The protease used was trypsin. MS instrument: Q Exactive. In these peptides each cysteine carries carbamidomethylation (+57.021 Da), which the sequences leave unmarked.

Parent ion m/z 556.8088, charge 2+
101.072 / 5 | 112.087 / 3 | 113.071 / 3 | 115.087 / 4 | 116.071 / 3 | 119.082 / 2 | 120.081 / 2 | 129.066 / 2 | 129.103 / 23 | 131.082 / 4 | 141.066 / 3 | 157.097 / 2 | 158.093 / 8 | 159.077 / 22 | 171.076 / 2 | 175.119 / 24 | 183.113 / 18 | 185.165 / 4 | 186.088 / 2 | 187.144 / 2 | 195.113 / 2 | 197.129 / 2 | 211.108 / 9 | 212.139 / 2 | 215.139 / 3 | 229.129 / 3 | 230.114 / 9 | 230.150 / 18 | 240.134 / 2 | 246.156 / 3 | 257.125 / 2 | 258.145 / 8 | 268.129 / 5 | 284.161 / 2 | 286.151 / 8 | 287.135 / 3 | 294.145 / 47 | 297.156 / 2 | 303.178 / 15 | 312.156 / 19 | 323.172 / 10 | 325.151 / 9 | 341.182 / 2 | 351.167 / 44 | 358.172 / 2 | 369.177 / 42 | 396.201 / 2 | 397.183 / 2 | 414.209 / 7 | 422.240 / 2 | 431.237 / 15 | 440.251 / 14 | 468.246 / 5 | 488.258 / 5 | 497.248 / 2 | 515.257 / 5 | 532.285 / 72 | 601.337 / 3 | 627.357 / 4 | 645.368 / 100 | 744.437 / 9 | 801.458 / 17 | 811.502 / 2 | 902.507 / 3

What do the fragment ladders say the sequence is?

The uncharged mass of the precursor at m/z 556.8088 (2+) is 1111.603 Da.

For the y series, read from the C-terminus and start from water plus a proton (19.018):
y1 175.119: +156.101 = R
y2 246.156: +71.037 = A
y3 303.178: +57.022 = G
y4 431.237: +128.059 = Q
y5 532.285: +101.048 = T
y6 645.368: +113.083 = L/I
y7 744.437: +99.069 = V
y8 801.458: +57.021 = G
y9 902.507: +101.049 = T
MH+ - last y ion: 210.10 = residues left unassigned

With a proton (1.007) as the starting point, the b ladder from the N-terminus reads:
b(n) 211.108: +210.101 = residues left unassigned
b(n) 312.156: +101.048 = T
b(n) 369.177: +57.021 = G
b(n) 468.246: +99.069 = V

So far the sequence reads [gap 210.101]TGVLTQGAR, with masses in place of the unread parts. I and L are not distinguished.

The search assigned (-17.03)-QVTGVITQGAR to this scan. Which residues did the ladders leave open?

(-17.03)-QV accounts for the 210.101 gap (calc. 210.100).
Peptide mass: 1111.599 Da (calculated).

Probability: 99%
Matched peaks: {"Q immonium": 101.072, "R-17 immonium": 112.087, "int(GA)": 129.066, "int(GV-28)": 129.103, "int(TG-28)": 131.082, "int(TG-18)": 141.066, "int(GV)": 157.097, "y1-17": 158.093, "int(TG)": 159.077, "y1": 175.119, "a2": 183.113, "int(QG)": 186.088, "int(IT-28)": 187.144, "int(IT-18)": 197.129, "b2": 211.108, "int(IT)": 215.139, "y2-17": 229.129, "int(TQ)": 230.114, "int(VTG-18)": 240.134, "y2": 246.156, "int(QGA)": 257.125, "int(VTG)": 258.145, "a3": 284.161, "y3-17": 286.151, "int(TQG)": 287.135, "b3-18": 294.145, "y3": 303.178, "b3": 312.156, "a4": 341.182, "b4-18": 351.167, "int(TQGA)": 358.172, "b4": 369.177, "y4-17": 414.209, "y4": 431.237, "a5": 440.251, "b5": 468.246, "y5-17": 515.257, "y5": 532.285, "y6-18": 627.357, "y6": 645.368, "y7": 744.437, "y8": 801.458, "y9": 902.507}